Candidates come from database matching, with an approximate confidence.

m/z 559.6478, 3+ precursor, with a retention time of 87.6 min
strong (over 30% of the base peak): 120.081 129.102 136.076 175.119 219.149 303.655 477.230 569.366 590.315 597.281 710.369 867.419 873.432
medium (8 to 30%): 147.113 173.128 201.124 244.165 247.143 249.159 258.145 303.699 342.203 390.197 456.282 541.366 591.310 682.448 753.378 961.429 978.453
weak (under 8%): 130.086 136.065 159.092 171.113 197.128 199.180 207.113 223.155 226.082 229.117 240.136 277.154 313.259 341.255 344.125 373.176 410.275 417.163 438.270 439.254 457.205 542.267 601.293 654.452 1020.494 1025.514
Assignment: KVLDIIQNYLSNEK (confidence 99%)
Modified residues: none | Monoisotopic mass: 1675.9145 Da | Precursor mass error: +4.2 ppm | Cleavages seen: 10 of 13 | Source protein: SMEK domain-containing protein (SMU_1773c, Q8DSK8) | Residues: 169-182 | Species: Streptococcus mutans
Matched peaks: 147.113: y(1)+; 390.197: y(3)+; 477.230: y(4)+; 590.315: y(5)+; 753.378: y(6)+; 867.419: y(7)+; 341.255: b(3)+; 456.282: b(4)+; 569.366: b(5)+; 682.448: b(6)+; 129.102: y(1)-H2O+; 130.086: y(1)-NH3+; 258.145: y(2)-H2O+; 373.176: y(3)-NH3+; 978.453: y(8)-NH3+; 438.270: b(4)-H2O+; 439.254: b(4)-NH3+; 313.259: a(3)+; 654.452: a(6)+; 173.128: LS-CO internal; 201.124: LS internal; 229.117: LD internal; 249.159: YL-CO internal; 277.154: YL internal; 342.203: LDI internal; 136.076: imm. Y
Likely interfering peptide: VFYIGSMFR (2+, m/z 560.29): 175.119: y(1)+; 247.143: b(2)+; 597.281: y(5)+; 710.369: y(6)+; 873.432: y(7)+; 1020.494: y(8)+

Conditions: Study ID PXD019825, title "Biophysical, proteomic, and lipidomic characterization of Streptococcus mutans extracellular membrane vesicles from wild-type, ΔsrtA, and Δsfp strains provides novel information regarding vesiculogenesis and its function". Organism of origin: Streptococcus mutans serotype C. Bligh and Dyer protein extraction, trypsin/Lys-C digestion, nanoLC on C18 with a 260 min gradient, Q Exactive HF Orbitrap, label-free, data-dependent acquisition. Conditions of this sample: material: cytoplasmic membrane; medium: Terleckyj defined medium; genotype: wild type. Proteins were subjected to digestion with trypsin. Instrument used: Q Exactive HF.